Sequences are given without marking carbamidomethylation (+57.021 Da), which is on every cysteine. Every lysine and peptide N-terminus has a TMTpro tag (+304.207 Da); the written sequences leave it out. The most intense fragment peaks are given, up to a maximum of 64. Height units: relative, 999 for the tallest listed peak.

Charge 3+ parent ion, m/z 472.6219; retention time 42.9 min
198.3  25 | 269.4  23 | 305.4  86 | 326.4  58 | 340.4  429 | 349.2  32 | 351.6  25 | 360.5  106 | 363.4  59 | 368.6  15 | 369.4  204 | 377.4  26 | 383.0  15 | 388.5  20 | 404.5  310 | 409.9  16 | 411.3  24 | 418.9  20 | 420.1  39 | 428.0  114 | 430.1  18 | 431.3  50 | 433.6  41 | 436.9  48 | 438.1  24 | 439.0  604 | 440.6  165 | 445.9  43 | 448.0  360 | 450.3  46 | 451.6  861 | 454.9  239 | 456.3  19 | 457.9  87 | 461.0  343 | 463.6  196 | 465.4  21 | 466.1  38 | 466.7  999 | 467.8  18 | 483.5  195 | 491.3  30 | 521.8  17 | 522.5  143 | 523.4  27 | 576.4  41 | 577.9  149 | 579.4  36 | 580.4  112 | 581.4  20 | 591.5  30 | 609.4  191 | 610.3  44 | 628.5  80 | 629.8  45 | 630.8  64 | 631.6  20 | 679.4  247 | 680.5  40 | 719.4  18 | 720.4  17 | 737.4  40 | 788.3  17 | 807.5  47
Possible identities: {"QFVQSAK": "99%"}
Chemical formula: C52[13C]14H108N12[15N]4O17
Share of listed intensity explained: 54%
Order not fixed by the main ion series: Q1-F2, A6-K7
Peak labels: 305.4 -> y3(2+), 340.4 -> b3(2+), 369.4 -> y4(2+), 404.5 -> b4(2+), 439.0 -> b5-H2O(2+), 448.0 -> b5(2+), 466.7 -> prec-H2O(3+), 483.5 -> b6(2+) or y6-H2O(2+), 522.5 -> y2, 523.4 -> y2 13C, 580.4 -> b2, 581.4 -> b2 13C, 609.4 -> y3, 610.3 -> y3 13C, 679.4 -> b3, 680.5 -> b3 13C, 737.4 -> y4, 807.5 -> b4

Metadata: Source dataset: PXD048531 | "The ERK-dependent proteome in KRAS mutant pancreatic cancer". The specimen is from Homo sapiens. Protease used: trypsin. Fragment spectra were generated by CID and measured on Orbitrap Fusion Lumos. Fragment masses are of low resolution, good to about 0.5 m/z.